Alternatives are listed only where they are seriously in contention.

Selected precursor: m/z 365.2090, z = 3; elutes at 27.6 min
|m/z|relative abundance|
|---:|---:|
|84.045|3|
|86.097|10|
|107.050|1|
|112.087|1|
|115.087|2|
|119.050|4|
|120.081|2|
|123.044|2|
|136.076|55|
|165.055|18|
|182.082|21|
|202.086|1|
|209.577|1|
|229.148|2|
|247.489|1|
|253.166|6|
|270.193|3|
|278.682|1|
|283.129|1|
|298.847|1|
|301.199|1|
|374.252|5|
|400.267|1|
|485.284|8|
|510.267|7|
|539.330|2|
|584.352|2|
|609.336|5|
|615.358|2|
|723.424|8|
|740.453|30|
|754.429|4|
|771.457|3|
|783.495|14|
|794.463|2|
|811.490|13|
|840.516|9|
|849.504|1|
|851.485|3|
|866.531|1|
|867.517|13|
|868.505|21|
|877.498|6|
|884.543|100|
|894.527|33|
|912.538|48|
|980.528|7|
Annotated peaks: y1 +Y (182.082), y2 +T (283.129), y4 +RA (510.267), y5 +V (609.336), y8 +RSQ (980.528), b2 +LR (270.193), b4 +SQ (485.284), b5 +V (584.352), b6 +R (740.453), b7 +A (811.490), b8 +T (912.538), b2-NH3 (253.166), b6-NH3 (723.424), b7-NH3 (794.463), b8-H2O (894.527), a7 (783.495), a8 (884.543), immonium Q-NH3 (84.045), immonium L/I (86.097), immonium R-NH3 (112.087), immonium Y (136.076)
Possible peptides:
  LRSQVRATY - 99%
Modified residues: none
Molecular formula: C47H80N16O14
Calculated mass: 1092.6040 Da
Error: +1.1 ppm
Intensity explained: 78%
Cleavages seen: 7 of 8
Species: Homo sapiens
Neutral mass: 1092.605 Da

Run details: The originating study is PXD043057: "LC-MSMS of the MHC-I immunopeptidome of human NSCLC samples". organism=Homo sapiens. Conditions of this sample: material: lung tumor tissue; clinical group: non-small cell lung carcinoma; extract: MHC class I immunoprecipitation (W6/32), eluted peptides. The peptides were measured without protease digestion. Instrument | orbitrap.